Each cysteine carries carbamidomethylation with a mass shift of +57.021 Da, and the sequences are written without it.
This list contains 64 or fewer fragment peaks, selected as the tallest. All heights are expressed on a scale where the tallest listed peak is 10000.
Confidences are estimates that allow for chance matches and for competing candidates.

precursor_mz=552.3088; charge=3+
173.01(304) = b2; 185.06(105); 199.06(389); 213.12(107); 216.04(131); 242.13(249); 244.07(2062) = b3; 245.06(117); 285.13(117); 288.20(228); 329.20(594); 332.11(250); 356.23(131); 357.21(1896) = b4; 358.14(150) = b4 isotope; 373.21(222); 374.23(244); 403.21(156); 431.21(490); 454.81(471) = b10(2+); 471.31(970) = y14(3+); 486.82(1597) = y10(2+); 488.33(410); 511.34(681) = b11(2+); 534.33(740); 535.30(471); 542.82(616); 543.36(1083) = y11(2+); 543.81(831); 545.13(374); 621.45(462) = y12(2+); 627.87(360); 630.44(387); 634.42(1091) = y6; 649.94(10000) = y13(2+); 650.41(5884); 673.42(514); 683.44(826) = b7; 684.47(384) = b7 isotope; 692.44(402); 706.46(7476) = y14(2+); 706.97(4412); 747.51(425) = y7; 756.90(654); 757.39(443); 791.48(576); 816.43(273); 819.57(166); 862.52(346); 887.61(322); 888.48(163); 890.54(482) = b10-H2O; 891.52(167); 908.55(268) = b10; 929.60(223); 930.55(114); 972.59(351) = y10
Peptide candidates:
  DGAIGRIPGAISEASLK [0.99]
Modifications: none
Formula: C71H123N21O24
Explained intensity: 58%
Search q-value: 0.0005
Neutral mass: 1653.905 Da
Order not shown by the fragments: D1-G2, P8-A10, S12-K17

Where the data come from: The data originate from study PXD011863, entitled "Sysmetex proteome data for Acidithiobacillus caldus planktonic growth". Taxon: Acidithiobacillus caldus. The sample: material: planktonic cells. Protein cleavage by trypsin. These spectra were measured on LTQ Orbitrap Elite. Fragment tolerance: 0.5 m/z.